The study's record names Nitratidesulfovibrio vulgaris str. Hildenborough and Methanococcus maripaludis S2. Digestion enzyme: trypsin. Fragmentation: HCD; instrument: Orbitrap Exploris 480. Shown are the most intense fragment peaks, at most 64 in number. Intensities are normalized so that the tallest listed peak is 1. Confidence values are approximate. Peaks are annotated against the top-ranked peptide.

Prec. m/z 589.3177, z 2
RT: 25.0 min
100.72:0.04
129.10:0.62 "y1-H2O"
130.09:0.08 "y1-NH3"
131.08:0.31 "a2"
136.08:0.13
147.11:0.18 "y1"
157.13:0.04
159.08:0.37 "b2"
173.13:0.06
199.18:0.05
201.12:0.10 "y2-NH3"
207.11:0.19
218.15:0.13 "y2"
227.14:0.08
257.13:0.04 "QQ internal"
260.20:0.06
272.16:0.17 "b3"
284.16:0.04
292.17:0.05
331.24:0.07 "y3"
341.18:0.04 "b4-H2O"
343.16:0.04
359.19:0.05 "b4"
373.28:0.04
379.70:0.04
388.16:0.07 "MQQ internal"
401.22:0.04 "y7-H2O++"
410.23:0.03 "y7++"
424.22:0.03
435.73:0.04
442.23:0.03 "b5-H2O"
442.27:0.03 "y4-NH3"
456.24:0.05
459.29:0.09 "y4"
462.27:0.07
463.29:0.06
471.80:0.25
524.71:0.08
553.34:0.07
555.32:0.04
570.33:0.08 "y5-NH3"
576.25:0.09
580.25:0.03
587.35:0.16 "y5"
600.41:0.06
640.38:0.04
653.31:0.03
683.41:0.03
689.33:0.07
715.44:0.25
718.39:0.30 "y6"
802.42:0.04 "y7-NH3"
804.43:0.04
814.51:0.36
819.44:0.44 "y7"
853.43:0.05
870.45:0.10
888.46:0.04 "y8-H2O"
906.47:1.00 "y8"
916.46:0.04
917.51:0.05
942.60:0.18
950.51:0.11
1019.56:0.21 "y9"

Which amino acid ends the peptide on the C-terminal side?
That is lysine (K).

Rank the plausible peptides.
SALSTMQQIAK
P(correct): 99%

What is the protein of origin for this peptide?
Chemotaxis protein CheA (cheA, Q6LYR1, Methanococcus maripaludis), residues 252 to 262.